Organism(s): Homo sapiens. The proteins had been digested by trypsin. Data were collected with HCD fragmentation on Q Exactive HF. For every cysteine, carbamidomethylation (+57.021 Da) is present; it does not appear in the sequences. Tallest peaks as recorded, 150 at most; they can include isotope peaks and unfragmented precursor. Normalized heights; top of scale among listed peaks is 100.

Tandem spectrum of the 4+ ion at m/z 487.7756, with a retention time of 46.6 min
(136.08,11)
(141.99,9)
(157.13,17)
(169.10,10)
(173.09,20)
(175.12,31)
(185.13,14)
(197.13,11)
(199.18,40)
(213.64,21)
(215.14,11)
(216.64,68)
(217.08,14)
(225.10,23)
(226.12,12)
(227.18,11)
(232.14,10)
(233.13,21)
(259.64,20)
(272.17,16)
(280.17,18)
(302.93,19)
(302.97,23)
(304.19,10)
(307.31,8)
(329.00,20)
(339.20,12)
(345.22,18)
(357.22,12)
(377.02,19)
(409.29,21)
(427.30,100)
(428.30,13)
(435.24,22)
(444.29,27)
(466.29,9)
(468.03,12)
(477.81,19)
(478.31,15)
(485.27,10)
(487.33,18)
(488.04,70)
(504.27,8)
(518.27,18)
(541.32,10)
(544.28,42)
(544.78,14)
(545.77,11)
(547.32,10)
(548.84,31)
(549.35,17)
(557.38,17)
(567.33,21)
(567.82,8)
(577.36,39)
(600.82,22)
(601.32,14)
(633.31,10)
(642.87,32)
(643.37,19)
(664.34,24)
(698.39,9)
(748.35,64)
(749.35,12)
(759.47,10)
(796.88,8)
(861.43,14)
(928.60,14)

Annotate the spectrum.
175.12 [y(1)+] | 225.10 [b(2)+] | 226.12 [internal-GPA] | 232.14 [y(2)+] | 259.64 [b(5)-H2O++] | 345.22 [y(3)+] | 435.24 [b(4)+] | 444.29 [y(4)+] | 518.27 [b(5)-H2O+] | 548.84 [y(10)++] | 549.35 [y(10)++ isotope] | 557.38 [y(5)+] | 577.36 [y(11)++] | 642.87 [y(12)++] | 643.37 [y(12)++ isotope] | 664.34 [b(6)+] | 698.39 [y(13)-NH3++] | 928.60 [y(8)+]

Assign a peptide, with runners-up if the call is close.
HSPLTQMGPAKDKLVIGR
Posterior probability: 99%